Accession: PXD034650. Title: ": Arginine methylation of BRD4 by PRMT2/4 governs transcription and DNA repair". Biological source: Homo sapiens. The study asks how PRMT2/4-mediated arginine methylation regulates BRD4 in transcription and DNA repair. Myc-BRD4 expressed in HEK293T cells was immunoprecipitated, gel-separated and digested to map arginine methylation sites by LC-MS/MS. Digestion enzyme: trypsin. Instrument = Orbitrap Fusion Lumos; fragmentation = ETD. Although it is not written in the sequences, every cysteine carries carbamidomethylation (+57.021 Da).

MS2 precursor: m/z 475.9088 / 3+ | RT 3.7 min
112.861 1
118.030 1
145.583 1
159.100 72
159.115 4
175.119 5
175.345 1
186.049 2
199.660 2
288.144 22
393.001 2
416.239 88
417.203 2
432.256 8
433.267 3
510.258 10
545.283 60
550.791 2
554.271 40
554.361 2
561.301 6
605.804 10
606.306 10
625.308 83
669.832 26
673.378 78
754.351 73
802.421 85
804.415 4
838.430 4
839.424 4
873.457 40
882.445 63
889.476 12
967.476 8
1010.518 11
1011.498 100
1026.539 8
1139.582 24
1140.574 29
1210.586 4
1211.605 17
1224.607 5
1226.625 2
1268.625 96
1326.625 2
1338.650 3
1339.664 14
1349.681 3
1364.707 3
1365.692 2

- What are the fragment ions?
  175.119 = y1, 432.256 = y3, 561.301 = y4, 889.476 = y7, 1026.539 = y8, 159.100 = z1, 288.144 = z2, 416.239 = z3, 545.283 = z4, 673.378 = z5, 802.421 = z6, 873.457 = z7, 1010.518 = z8, 605.804 = z10^2+, 1338.650 = z11, 669.832 = z11^2+, 554.271 = c5, 625.308 = c6, 754.351 = c7, 882.445 = c8, 1011.498 = c9, 1139.582 = c10, 1268.625 = c11, 1140.574 = z9+H, 1211.605 = z10+H, 1339.664 = z11+H, 606.306 = z10^2+ iso1

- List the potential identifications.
  1. AQAEHAEKEKER 99%

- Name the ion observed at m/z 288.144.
  That's z2 at m/z 288.144, in other words the last 2 residues (ER), charge 1+.